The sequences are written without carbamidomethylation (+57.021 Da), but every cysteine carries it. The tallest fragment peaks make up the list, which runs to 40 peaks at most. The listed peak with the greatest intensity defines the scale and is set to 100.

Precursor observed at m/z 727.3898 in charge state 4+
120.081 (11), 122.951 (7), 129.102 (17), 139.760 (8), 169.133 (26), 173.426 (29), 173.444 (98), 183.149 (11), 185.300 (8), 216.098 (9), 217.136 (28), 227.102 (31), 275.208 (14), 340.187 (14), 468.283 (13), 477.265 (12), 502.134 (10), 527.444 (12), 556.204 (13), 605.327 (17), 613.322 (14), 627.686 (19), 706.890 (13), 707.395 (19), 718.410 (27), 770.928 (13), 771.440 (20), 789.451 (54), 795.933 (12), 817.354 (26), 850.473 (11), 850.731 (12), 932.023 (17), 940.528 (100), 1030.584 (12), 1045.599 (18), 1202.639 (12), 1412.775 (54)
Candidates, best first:
  LMQNTNDPLPEIKPIGDQIALQSDKK | high
PTMs: none; Formula: C126H212N34O42S; Calculated monoisotopic mass: 2905.5219 Da; Precursor error: +2.8 ppm; Matched intensity: 63%; Taxon: Mus musculus; Stretches of unproven order: L1-D7, P8-L9, P10-K13, P14-I15, G16-D17, Q18-I19, S23-D24
Matched peaks: 129.102 y1-H2O, 216.098 NT internal, 217.136 a2, 227.102 PE internal, 275.208 y2, 340.187 LPE internal, 468.283 PEIK internal, 477.265 y4, 605.327 y5, 706.890 y13^2, 707.395 y13^2 M+1, 718.410 y6, 771.440 y7-H2O, 789.451 y7, 817.354 b7, 932.023 y17-NH3^2, 940.528 y17^2, 1030.584 y9, 1045.599 y19^2, 1202.639 y11, 1412.775 y13

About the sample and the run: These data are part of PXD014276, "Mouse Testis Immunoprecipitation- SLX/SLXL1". Sample origin: Mus musculus. Immunoprecipitation of SLX/SLXL1 from mouse testis lysate followed by mass spectrometry. Testes from wild type, Slx knockout, Slxl1 knockout and double knockout males were compared to identify interacting proteins. Recorded for this sample: material: testis lysate; treatment: SLX/SLXL1 antibody immunoprecipitation. Proteolysis was carried out with trypsin. These are HCD spectra.